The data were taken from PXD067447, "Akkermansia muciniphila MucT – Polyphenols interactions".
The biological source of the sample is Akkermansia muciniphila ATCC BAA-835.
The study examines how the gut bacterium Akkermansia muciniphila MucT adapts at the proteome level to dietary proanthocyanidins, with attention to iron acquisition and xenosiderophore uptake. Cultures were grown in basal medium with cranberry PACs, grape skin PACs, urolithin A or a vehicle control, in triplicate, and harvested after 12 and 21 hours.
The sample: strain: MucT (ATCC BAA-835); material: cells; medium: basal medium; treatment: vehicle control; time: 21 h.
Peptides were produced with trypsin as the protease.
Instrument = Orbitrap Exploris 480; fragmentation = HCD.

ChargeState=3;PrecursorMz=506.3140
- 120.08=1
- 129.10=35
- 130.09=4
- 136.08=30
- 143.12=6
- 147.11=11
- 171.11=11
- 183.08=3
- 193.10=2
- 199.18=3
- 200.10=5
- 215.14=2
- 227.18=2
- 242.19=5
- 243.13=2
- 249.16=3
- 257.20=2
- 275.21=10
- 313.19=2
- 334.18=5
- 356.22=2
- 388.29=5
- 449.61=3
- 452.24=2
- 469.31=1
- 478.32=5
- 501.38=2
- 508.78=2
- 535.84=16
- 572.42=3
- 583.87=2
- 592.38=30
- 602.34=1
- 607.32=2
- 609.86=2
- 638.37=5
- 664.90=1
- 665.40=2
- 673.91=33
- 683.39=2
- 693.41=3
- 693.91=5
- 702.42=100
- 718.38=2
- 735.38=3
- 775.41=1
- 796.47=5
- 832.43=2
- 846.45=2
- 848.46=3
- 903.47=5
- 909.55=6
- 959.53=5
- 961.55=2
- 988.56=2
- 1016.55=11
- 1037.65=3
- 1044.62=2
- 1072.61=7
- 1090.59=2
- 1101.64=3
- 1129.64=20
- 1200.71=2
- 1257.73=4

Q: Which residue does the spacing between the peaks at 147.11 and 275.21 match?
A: The gap is 128.10, which matches lysine (K), residue mass 128.09.

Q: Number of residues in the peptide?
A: The peptide has 13 residues.

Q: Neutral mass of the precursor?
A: M = (m/z − 1.00728) × 3 = 1515.920 Da.

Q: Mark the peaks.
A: y1 +K at 147.11 | y2 +K at 275.21 | y3 +L at 388.29 | y4 +L at 501.38 | y5 +A at 572.42 | y8++ +RVQ at 478.32 | y9++ +D at 535.84 | y10++ +L at 592.38 | y11++ +Y at 673.91 | y11+++ at 449.61 | y12++ +G at 702.42 | b2 +LG at 171.11 | b3 +Y at 334.18 | b9 at 1016.55 | b9++ at 508.78 | b10 +L at 1129.64 | y1-H2O at 129.10 | y1-NH3 at 130.09 | y2-H2O at 257.20 | y10-NH3++ at 583.87 | y11-H2O++ at 664.90 | y11-NH3++ at 665.40 | y12-H2O++ at 693.41 | y12-NH3++ at 693.91 | a2 at 143.12 | a9 at 988.56 | a10 at 1101.64 | int(LL-CO) at 199.18 | int(QA) at 200.10 | int(LL) at 227.18 | int(LK) at 242.19 | int(QAL) at 313.19 | immonium Y at 136.08

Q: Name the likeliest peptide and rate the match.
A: LGYLDRVQALLKK
Match confidence: 99%